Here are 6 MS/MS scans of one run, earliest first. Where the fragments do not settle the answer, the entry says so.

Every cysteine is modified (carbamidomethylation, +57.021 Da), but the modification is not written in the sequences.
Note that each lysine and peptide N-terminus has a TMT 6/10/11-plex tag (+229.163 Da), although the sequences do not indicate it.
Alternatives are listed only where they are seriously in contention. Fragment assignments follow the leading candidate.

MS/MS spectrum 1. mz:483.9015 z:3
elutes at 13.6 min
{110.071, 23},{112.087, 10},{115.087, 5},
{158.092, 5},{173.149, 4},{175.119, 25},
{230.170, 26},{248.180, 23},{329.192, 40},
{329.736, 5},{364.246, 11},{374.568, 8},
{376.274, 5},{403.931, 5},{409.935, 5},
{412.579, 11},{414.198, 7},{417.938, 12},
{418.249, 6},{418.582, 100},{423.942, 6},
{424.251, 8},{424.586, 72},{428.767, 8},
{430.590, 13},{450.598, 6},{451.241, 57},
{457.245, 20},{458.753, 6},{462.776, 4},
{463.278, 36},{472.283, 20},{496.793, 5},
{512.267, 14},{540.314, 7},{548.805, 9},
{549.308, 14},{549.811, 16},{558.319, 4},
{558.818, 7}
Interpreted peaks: imm. R-NH3 (112.087), y1-NH3 (158.092), y1 (175.119), cleaved tag (230.170), y3 (329.192), b2^2 (329.736), b3-H3PO4^2 (364.246), b4-H3PO4^2 (428.767), prec-H3PO4^3 (451.241), b5-H3PO4^2 (512.267)
Hits:
1. AKS(ph)ES(ph)PGR: 0.99

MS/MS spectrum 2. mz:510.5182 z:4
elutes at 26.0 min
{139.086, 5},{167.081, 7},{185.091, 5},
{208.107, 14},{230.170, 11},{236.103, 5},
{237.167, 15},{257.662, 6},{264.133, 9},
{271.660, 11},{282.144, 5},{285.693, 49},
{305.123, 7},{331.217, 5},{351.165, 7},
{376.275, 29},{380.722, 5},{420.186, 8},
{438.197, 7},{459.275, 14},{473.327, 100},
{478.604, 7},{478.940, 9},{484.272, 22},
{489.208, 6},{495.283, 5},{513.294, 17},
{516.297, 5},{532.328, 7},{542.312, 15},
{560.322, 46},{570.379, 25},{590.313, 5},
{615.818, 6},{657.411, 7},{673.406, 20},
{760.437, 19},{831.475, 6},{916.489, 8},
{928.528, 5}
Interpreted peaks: int(PS-H2O) (167.081), int(PS) (185.091), cleaved tag (230.170), y2^2 (237.167), int(PPS-H2O) (264.133), int(PPS) (282.144), y3^2 (285.693), b1 (331.217), y1 (376.275), b2 (459.275), y2 (473.327), y8^2 (513.294), a3 (532.328), b3-H2O (542.312), b3 (560.322), y3 (570.379), y4 (657.411), b4 (673.406), b5 (760.437), y6 (831.475), b7-H3PO4 (916.489), y7 (928.528)
Hits:
1. TQTLSSS(ph)PPSSSPPK: 0.80
2. TQTLSS(ph)SPPSSSPPK: 0.15

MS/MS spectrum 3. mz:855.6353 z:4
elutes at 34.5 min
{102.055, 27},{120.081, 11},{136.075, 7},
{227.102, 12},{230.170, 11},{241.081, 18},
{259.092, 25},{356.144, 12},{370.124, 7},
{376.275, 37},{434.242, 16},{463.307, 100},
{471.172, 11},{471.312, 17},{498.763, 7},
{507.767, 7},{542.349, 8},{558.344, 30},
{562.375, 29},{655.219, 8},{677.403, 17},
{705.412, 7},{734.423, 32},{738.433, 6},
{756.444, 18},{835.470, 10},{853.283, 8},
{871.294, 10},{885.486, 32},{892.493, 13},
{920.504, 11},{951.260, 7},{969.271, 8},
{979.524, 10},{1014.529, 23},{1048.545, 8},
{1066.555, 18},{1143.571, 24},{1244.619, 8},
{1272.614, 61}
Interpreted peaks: imm. E (102.055), int(EP) (227.102), cleaved tag (230.170), int(EE-H2O) (241.081), int(EE) (259.092), int(EEP) (356.144), y1 (376.275), y2 (463.307), int(PEED) (471.172), b2 (471.312), b3 (558.344), y3 (562.375), y4 (677.403), y5 (734.423), b5-H2O (738.433), b5 (756.444), y6 (835.470), b6 (885.486), y7 (892.493), y8 (979.524), b7 (1014.529), y9-H2O (1048.545), y9 (1066.555), b8 (1143.571), a9 (1244.619), b9 (1272.614)
Hits:
1. LQSPTEEEEPEEDS(ph)DSEISSGTGDVSK: 0.45
2. LQSPTEEEEPEEDSDS(ph)EISSGTGDVSK: 0.45

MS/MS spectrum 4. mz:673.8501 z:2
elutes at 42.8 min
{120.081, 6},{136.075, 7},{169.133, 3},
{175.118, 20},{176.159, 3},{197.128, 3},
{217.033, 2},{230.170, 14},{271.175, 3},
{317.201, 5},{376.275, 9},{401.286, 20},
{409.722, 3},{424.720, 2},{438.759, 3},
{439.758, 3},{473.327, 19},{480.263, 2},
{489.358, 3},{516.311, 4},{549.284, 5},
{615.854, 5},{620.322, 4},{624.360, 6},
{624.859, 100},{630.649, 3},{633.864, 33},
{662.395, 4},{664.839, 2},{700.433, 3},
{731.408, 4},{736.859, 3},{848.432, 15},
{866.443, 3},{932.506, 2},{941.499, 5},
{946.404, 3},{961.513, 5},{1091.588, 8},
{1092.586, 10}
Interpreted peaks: imm. Y (136.075), y1 (175.118), cleaved tag (230.170), y2-NH3 (271.175), b1 (317.201), y3 (401.286), b2 (480.263), y4 (516.311), b3-H3PO4 (549.284), b4-H3PO4 (620.322), prec-H3PO4^2 (624.859), prec-H2O^2 (664.839), y6 (700.433), b6-H3PO4 (848.432), y8-H3PO4 (932.506), b6 (946.404), b7-H3PO4 (961.513)
Hits:
1. SYS(ph)AIDLIR: 0.50
2. SYS(ph)ALDLLR: 0.50

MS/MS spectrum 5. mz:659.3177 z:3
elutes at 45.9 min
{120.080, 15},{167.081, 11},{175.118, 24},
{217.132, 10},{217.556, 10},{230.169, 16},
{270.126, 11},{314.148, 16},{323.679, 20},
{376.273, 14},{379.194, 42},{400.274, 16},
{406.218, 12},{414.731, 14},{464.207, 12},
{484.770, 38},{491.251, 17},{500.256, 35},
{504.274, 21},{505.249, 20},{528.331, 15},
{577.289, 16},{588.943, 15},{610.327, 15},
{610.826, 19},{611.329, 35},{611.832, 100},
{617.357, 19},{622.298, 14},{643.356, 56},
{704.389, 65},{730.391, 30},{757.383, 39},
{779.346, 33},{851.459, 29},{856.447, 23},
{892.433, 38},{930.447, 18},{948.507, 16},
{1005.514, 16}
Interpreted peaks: imm. F (120.080), y1 (175.118), cleaved tag (230.169), b2 (400.274), y4 (504.274), b3 (528.331), y5 (617.357), b4 (643.356), y6 (704.389), b5 (730.391), y7 (851.459), b7-H3PO4 (930.447), y8 (948.507)
Hits:
1. AVQDSMS(ph)PFSIESIR: 0.98

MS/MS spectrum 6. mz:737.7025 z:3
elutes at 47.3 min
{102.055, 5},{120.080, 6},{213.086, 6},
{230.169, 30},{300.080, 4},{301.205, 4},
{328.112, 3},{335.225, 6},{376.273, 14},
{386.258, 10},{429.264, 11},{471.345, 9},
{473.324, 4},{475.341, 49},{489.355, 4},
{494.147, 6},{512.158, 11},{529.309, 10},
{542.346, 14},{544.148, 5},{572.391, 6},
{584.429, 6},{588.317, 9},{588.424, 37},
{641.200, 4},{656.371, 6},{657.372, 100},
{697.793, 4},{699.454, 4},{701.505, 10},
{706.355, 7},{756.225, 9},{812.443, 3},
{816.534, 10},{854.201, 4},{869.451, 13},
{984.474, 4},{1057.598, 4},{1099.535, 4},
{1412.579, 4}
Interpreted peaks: imm. E (102.055), int(DP) (213.086), cleaved tag (230.169), b1 (301.205), int(DPD) (328.112), b2 (429.264), int(LK) (471.345), y2 (475.341), b3 (542.346), int(LLK) (584.429), y3 (588.424), b4 (657.372), int(DLLK) (699.454), y4 (701.505), y5 (816.534), b6 (869.451), b7 (984.474)
Hits:
1. AQLDPDDS(ph)DEDLLKV: 0.99

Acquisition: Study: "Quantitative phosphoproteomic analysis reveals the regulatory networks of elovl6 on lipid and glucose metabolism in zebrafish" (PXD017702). The sample under study is from Danio rerio. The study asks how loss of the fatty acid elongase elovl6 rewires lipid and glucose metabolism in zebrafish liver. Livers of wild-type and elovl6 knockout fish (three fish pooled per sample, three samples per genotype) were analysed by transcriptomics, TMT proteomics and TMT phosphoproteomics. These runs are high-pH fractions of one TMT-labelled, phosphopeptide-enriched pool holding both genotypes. Experimental condition: material: liver; extract: IMAC phosphopeptide enrichment; tmt mix: wild type and elovl6 knockout livers. The protease used was trypsin. Instrument: Q Exactive Plus, HCD.